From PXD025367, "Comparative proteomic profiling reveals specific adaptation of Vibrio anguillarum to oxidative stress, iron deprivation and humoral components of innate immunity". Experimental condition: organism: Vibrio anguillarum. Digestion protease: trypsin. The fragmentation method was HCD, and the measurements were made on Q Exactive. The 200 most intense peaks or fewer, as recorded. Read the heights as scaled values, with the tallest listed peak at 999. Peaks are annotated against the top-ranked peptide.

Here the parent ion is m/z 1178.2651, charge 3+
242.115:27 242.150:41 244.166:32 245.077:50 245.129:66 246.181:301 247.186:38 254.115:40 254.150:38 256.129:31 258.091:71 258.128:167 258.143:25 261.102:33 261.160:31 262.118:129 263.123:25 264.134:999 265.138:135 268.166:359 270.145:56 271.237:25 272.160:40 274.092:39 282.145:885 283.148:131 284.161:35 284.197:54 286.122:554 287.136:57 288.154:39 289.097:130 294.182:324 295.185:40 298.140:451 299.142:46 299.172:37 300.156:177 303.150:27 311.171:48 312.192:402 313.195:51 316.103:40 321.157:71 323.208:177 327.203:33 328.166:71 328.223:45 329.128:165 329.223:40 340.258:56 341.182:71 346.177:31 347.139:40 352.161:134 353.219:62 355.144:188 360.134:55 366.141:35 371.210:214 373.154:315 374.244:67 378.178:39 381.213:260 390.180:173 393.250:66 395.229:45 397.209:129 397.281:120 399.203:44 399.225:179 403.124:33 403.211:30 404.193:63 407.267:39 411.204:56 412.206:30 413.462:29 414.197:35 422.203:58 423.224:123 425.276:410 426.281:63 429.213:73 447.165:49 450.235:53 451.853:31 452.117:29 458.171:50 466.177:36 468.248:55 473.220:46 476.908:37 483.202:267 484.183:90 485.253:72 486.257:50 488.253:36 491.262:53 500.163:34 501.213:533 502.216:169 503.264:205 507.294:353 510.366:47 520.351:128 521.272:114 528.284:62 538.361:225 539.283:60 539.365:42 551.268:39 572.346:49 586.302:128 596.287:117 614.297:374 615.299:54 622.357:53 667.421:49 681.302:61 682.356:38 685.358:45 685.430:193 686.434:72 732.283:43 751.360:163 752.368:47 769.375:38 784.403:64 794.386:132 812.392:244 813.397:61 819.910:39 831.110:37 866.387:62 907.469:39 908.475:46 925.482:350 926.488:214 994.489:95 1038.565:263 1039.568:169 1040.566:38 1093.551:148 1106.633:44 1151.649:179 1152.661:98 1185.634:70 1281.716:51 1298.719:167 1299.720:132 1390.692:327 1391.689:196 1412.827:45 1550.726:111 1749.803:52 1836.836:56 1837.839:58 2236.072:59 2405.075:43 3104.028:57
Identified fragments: 246.18 y2 +VK, 393.25 y3 +F, 507.29 y4 +N, 254.15 y4^2, 751.36 y6 +ED, 866.39 y7 +D, 994.49 y8 +K, 1093.55 y9 +V, 1390.69 y12 +PAE, 1550.73 y13 +C[Carbamidomethyl], 1749.80 y15 +AQ, 1836.84 y16 +S, 268.17 b3 +IPG, 399.20 b4 +M, 614.30 b6 +SQ, 812.39 b8 +PT, 925.48 b9 +I, 1038.57 b10 +L, 1151.65 b11 +L, 1298.72 b12 +F, 303.15 y5-NH3^2, 596.29 b6-H2O, 794.39 b8-H2O, 907.47 b9-H2O, 371.21 a4, 586.30 a6, 784.40 a8, 258.14 internal VSA, 270.15 internal TVS-H2O, 282.15 internal PTT-H2O, 286.12 internal PGM, 287.14 internal SAQ, 288.15 internal TVS, 294.18 internal PTI-H2O, 298.14 internal PAE, 300.16 internal PTT, 312.19 internal PTI, 328.17 internal FPT-H2O, 328.22 internal TIL, 329.13 internal C[Carbamidomethyl]PA, 340.26 internal ILL, 346.18 internal FPT, 347.14 internal MSQ, 360.13 internal AQC[Carbamidomethyl], 373.15 internal PGMS, 374.24 internal LLF, 397.21 internal PAEV, 399.23 internal PTTV, 414.20 internal SQPT, 425.28 internal PTIL, 447.17 internal SAQC[Carbamidomethyl], 458.17 internal C[Carbamidomethyl]PAE, 486.26 internal PTTVS, 501.21 internal PGMSQ, 538.36 internal PTILL, 685.43 internal PTILLF, 247.19 y2 isotope, 283.15 internal PTT-H2O isotope, 295.19 internal PTI-H2O isotope, 299.14 internal PAE isotope, 313.20 internal PTI isotope, 426.28 internal PTIL isotope, 502.22 internal PGMSQ isotope, 539.37 internal PTILL isotope, 615.30 b6 isotope, 686.43 internal PTILLF isotope, 752.37 y6 isotope, 813.40 b8 isotope, 926.49 b9 isotope, 1039.57 b10 isotope, 1040.57 b10 2nd isotope, 1152.66 b11 isotope, 1299.72 b12 isotope, 1391.69 y12 isotope, 1837.84 y16 isotope
Call: IPGMSQPTILLFPTTVSAQC[Carbamidomethyl]PAEVKDEDNFVK
Confidence in the match: 0.99
Mods: carbamidomethylation on C20 | Monoisotopic mass: 3531.7629 Da | Matched intensity: 64% | Observed mass: 3531.773 Da